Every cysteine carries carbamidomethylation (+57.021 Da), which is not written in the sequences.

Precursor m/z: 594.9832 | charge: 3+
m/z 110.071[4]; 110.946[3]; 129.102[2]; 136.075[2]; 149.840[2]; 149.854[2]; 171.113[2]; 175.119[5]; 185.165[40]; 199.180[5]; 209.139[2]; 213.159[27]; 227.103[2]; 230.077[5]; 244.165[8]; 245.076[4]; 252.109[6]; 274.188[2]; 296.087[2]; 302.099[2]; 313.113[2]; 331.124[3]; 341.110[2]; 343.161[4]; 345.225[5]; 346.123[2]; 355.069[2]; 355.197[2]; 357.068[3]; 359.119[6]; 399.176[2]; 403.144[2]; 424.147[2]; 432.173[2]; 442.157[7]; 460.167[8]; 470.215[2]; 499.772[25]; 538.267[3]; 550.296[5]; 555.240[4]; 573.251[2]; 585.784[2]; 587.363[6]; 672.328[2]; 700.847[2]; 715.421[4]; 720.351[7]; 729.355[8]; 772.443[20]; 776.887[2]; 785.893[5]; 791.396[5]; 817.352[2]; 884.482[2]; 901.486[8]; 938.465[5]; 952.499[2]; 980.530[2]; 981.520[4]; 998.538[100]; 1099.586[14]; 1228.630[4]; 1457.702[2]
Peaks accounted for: y1 at 175.12, y2 at 274.19, y3 at 345.23, y4 at 587.36, y5 at 715.42, y6 at 772.44, y7 at 901.49, y8 at 998.54, y8++ at 499.77, y9 at 1099.59, y9++ at 550.30, y10 at 1228.63, y11++ at 672.33, y12++ at 700.85, y13 at 1457.70, y13++ at 729.36, y14++ at 785.89, b2 at 213.16, y8-H2O at 980.53, y8-NH3 at 981.52, y13-H2O++ at 720.35, y14-H2O++ at 776.89, a2 at 185.17, internal IG at 171.11, internal PE at 227.10, internal GGD at 230.08, internal DE at 245.08, internal GDE at 302.10, internal IGGD at 343.16, internal DET at 346.12, internal GGDE at 359.12, internal GDET at 403.14
Sequence: VLIGGDETPEGQK(+114.04)AVR, probability 99%
Chemical formula: C75H127N23O27
Calculated mass: 1781.9272 Da
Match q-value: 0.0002
Protein match: UDP-glucose 6-dehydrogenase (Ugdh, O70475)
Order not fixed by the main ion series: V1-L2
Likely co-fragmented peptide: GGHFAAFEEPK, 2+, precursor 595.28. Ions: y2 at 244.17, b3 at 252.11, b4 at 399.18, b5 at 470.22, y7 at 791.40, y8 at 938.47

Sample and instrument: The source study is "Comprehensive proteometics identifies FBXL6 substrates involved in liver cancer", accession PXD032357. Sample from Mus musculus. Recorded for this sample: material: liver tissue; health: hepatocellular carcinoma. The protease here was trypsin. The fragmentation method was HCD, and the measurements were made on Orbitrap Fusion.